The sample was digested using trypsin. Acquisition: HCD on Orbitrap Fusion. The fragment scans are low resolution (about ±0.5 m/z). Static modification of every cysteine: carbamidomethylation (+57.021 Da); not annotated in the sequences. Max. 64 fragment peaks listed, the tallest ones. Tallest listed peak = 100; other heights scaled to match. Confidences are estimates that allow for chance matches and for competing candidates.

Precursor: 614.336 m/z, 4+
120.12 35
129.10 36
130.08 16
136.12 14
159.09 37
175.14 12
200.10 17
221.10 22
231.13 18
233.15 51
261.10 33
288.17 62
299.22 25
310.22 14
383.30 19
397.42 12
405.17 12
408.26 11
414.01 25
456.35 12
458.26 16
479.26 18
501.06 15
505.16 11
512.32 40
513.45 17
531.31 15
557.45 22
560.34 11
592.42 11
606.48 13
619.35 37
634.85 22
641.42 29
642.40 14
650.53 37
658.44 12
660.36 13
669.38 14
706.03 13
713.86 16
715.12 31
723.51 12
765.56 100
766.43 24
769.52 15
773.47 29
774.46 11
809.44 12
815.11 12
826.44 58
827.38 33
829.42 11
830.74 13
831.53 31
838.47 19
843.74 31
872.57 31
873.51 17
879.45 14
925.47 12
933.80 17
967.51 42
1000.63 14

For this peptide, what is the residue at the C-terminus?
R (arginine).

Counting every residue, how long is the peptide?
Residues: 21.

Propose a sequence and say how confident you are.
RLLEEQGVTEADLKVLEQDIR
Confidence in the match: almost certain
Not ruled out: none

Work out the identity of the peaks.
175.14 y1 | 288.17 y2 | 531.31 y4 | 660.36 y5 | 773.47 y6 | 872.57 y7 | 1000.63 y8 | 501.06 y8^2 | 557.45 y9^2 | 650.53 y11^2 | 715.12 y12^2 | 765.56 y13^2 | 815.11 y14^2 | 843.74 y15^2 | 383.30 b3 | 512.32 b4 | 641.42 b5 | 769.52 b6 | 826.44 b7 | 414.01 b7^2 | 925.47 b8 | 809.44 b7-NH3 | 129.10 a1 | 513.45 b4 iso1 | 642.40 b5 iso1 | 774.46 y6 iso1 | 827.38 b7 iso1 | 873.51 y7 iso1